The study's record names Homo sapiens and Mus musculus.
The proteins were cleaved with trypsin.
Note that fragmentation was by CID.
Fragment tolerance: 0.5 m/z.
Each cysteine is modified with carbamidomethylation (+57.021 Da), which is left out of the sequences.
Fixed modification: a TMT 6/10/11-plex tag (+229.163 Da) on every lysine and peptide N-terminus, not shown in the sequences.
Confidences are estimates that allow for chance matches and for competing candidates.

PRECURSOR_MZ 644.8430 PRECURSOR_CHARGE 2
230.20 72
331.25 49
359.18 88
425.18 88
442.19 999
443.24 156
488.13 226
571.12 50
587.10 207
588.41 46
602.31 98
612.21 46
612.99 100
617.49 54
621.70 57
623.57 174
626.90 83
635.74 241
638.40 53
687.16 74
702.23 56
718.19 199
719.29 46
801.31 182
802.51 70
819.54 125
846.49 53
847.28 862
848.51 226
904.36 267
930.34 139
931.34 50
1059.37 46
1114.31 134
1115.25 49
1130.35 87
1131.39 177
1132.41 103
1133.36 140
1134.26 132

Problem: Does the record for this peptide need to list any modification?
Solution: No, there is none to report.

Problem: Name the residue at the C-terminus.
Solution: The residue is arginine (R).

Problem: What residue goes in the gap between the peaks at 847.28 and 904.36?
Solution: Observed difference: 57.08. Matching residue: glycine (G). Residue mass: 57.02.

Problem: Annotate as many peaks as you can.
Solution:
442.19  y4
571.12  y5 +E
702.23  y6 +M
801.31  y7 +V
930.34  y8 +E
359.18  b1 +E
488.13  b2 +E
587.10  b3 +V
718.19  b4 +M
847.28  b5 +E
904.36  b6 +G
1114.31  b8 +PL
425.18  y4-NH3
331.25  a1
635.74  p-H2O 2+
443.24  y4 iso1
719.29  b4 iso1
802.51  y7 iso1
931.34  y8 iso1
1115.25  b8 iso1

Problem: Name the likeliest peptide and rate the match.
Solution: EEVMEGPLR - almost certain, 99%